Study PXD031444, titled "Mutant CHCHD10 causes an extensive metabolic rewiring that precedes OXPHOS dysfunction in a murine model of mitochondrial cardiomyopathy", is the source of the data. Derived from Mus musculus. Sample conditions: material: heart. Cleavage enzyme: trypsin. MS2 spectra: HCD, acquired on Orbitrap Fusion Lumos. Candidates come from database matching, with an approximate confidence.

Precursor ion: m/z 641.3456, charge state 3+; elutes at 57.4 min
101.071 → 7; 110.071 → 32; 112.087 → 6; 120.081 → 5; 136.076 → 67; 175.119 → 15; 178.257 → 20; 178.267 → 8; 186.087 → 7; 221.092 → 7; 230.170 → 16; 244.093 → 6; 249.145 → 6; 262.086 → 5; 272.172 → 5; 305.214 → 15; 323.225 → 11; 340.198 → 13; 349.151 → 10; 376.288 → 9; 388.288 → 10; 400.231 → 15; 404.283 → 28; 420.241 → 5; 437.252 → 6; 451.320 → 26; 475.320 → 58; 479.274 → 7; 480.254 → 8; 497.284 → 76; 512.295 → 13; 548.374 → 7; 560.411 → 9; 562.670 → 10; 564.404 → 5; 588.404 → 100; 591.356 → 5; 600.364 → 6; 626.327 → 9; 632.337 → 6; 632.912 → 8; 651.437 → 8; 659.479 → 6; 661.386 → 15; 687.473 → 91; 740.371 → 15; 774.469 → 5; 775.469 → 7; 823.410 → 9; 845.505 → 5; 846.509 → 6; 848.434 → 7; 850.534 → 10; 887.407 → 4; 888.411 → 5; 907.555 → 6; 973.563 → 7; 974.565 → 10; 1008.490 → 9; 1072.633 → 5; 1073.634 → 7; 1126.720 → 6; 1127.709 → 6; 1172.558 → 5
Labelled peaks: 175.119 y1, 400.231 y4, 497.284 y5, 249.145 y5^2+, 626.327 y6, 740.371 y7, 887.407 y8, 404.283 b1, 475.320 b2, 588.404 b3, 687.473 b4, 850.534 b5, 907.555 b6, 480.254 y5-NH3, 823.410 y8-CH4SO, 1008.490 y10-CH4SO, 376.288 a1, 560.411 a3, 659.479 a4, 186.087 internal GQ, 221.092 internal YG, 244.093 internal NE, 262.086 internal M[+15.9949]N, 349.151 internal YGQ, 101.071 Q immonium, 112.087 R-NH3 immonium, 136.076 Y immonium, 305.214 whole tag
Best candidate: [+304.2071]-VALVYGQM[+15.9949]NEPPGAR
Match confidence: confident
Alternatives: none
Modifications: a TMTpro tag on the N-terminus and oxidation on M8; Elemental formula: C78[13C]7H137N21[15N]2O25S; Theoretical neutral mass: 1921.0052 Da; Error: +5.1 ppm; Share of listed intensity explained: 65%; Cleavages seen: 12 of 14; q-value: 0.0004; Species: Mus musculus; Measured neutral mass: 1921.015 Da; Residues the ladder does not order: P12-A14